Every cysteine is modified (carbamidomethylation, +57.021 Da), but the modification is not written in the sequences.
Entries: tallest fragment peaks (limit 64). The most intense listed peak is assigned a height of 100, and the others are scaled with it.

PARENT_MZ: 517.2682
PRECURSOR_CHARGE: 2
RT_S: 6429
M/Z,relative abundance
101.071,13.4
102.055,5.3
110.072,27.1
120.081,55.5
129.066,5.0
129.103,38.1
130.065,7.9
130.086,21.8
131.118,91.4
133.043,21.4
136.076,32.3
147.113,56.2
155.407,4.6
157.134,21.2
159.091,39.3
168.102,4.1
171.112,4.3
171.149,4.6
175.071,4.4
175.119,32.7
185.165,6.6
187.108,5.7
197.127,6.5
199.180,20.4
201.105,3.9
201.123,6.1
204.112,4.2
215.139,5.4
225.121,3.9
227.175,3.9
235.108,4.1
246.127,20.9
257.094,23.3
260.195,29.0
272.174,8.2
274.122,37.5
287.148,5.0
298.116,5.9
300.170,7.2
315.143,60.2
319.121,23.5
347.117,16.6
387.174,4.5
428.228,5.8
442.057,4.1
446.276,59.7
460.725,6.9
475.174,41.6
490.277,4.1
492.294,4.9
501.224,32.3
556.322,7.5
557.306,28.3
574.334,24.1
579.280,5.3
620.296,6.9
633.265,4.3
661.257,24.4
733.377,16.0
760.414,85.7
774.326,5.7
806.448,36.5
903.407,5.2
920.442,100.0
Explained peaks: 101.071 immonium Q, 129.103 y(1)-H2O, 130.086 y(1)-NH3, 133.043 immonium C(cam), 147.113 y(1), 159.091 immonium W, 246.127 a(2), 260.195 y(2), 274.122 b(2), 428.228 int. QWL, 446.276 y(3), 460.725 y(6)²⁺, 475.174 int. CWQ, 501.224 int. WQW, 556.322 y(4)-H2O, 557.306 y(4)-NH3, 574.334 y(4), 661.257 int. CWQW, 760.414 y(5), 903.407 y(6)-NH3, 920.442 y(6)
Sequences that fit: {"ICWQWLK": 0.99}
Mods: only the fixed ones
Calculated monoisotopic mass: 1032.5215 Da
Explained intensity: 53%
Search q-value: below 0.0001
Organism: Homo sapiens
Order not shown by the fragments: none

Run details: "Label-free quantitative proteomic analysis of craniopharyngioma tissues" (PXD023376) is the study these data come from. The biological material was derived from Homo sapiens. Frozen tumor tissue digested with trypsin; label-free nanoLC-MS/MS on Ultimate 3000 RSLC with EASY-Spray C18 50 cm column coupled to Q Exactive Plus, data-dependent top-15 HCD acquisition. Sample conditions: material: tumor tissue; clinical group: adamantinomatous craniopharyngioma. Cleavage enzyme: trypsin. How were the spectra acquired? On Q Exactive Plus, using HCD.